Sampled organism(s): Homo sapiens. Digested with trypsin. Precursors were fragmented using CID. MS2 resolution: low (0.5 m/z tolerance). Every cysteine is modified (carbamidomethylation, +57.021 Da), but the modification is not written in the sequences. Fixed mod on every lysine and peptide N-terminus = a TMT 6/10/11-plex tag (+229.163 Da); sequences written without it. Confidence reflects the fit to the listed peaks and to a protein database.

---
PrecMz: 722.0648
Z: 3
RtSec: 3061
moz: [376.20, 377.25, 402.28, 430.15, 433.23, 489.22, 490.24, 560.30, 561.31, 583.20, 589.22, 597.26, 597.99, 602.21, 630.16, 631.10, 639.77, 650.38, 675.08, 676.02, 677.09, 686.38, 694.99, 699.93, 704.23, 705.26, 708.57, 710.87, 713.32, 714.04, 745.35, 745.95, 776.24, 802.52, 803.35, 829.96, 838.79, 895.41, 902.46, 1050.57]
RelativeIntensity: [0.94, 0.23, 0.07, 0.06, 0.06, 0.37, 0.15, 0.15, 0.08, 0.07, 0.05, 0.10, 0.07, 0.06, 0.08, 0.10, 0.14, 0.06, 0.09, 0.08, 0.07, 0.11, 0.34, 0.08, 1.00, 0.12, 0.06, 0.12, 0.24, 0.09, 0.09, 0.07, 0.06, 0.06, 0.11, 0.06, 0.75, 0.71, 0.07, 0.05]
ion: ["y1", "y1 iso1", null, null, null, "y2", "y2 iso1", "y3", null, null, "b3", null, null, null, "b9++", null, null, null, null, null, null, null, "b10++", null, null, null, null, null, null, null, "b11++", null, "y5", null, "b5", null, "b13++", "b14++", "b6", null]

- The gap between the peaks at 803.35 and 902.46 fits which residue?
  The gap amounts to 99.11; the matching residue is valine (V) at residue mass 99.07.

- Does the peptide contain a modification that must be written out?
  The answer is no.

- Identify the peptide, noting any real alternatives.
  FPDLTVEDLETDALK
Conf.: 99%

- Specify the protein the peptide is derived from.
  Protein phosphatase Slingshot homolog 2 (SSH2, Q76I76), residues 589 to 603.

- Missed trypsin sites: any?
  There are none.